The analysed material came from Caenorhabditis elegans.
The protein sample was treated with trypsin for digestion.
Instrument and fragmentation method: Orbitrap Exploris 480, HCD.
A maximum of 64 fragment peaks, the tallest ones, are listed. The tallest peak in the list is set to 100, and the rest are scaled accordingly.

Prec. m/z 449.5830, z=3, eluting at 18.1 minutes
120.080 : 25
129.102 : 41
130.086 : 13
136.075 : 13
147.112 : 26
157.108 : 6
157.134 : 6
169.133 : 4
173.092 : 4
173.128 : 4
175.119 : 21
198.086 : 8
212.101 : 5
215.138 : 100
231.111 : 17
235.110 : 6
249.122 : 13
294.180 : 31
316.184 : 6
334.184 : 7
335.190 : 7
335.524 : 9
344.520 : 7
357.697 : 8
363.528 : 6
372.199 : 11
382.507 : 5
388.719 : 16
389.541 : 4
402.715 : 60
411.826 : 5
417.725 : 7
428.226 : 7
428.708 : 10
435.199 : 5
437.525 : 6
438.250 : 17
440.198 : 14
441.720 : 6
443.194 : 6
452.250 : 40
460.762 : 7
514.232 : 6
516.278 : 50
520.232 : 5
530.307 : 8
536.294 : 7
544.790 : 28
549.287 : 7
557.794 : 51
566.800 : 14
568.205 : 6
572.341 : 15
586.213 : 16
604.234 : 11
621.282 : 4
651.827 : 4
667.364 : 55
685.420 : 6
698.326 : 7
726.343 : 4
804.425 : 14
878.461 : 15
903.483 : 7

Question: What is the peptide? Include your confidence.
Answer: RPYIHHVQTPV
Match confidence: secure, 99%

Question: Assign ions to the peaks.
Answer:
| m/z | ion |
|---|---|
| 136.08 | imm Y |
| 215.14 | y2 |
| 316.18 | y3 |
| 334.18 | b5++ |
| 402.72 | b6++ |
| 452.25 | b7++ |
| 516.28 | b8++ |
| 530.31 | b4 |
| 557.79 | b9-H2O++ |
| 566.80 | b9++ |
| 667.36 | b5 |
| 804.43 | b6 |
| 903.48 | b7 |